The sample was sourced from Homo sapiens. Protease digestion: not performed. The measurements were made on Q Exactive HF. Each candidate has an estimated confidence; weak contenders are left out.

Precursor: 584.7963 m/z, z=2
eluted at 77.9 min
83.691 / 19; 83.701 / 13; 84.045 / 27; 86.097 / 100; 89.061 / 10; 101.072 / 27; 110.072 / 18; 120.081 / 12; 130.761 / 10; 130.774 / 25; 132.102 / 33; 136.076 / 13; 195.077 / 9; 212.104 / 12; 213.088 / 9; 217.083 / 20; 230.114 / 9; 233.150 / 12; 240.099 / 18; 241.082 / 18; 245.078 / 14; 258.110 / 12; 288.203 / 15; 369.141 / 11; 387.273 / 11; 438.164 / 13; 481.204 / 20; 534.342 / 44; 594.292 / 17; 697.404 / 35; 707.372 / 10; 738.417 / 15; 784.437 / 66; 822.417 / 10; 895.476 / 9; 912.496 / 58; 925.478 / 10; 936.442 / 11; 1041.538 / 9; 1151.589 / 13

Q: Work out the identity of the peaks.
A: y1+ +L 132.102, y2+ +T 233.150, b2+ +DE 245.078, b4+ +VH 481.204, b5+ +L 594.292, b6+ +L 707.372, b8+ +ND 936.442, a2+ 217.083, imm(E-H2O) 84.045, imm(L/I) 86.097, imm(H) 110.072

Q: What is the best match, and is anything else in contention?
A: DEVHLLNDTL (99%)
Probable second peptide in the scan: QEQSYFVRL/2 at m/z 585.30, with b2+ 258.110, y2+ 288.203, y3+ 387.273, y4+ 534.342, y5+ 697.404, y6+ 784.437, y7+ 912.496, y8+ 1041.538